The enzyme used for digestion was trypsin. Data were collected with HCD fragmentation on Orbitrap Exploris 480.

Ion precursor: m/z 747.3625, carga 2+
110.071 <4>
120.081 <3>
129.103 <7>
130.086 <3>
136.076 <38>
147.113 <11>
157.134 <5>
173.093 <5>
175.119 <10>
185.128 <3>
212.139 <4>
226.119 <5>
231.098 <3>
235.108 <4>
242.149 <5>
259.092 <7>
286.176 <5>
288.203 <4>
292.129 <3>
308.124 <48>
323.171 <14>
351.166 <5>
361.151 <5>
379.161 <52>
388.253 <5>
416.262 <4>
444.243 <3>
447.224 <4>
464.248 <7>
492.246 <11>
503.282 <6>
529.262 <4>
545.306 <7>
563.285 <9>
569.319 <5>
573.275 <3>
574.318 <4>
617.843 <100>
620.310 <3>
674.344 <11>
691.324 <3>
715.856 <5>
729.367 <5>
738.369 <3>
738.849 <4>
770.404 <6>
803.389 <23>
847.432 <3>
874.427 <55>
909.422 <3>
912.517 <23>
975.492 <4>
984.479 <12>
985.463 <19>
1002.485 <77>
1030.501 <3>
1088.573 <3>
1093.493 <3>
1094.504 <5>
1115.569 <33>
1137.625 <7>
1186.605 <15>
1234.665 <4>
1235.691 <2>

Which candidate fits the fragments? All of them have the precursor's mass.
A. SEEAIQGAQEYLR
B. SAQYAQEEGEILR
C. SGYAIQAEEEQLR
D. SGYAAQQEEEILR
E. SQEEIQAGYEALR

Answer: C

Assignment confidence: 99%
What each peak is: Imm-Y 136.076 | int AI-CO 157.134 | y1 175.119 | int AI 185.128 | int EE-CO 231.098 | int YA 235.108 | int IQ 242.149 | int EE 259.092 | y2 288.203 | int GYA 292.129 | b3 308.124 | a4 351.166 | b4-H2O 361.151 | b4 379.161 | y3 416.262 | a5 464.248 | b5 492.246 | y4 545.306 | y5 674.344 | prec-NH3^2+ 738.849 | y6 803.389 | y7 874.427 | y8-H2O 984.479 | y8-NH3 985.463 | y8 1002.485 | y9 1115.569 | y10 1186.605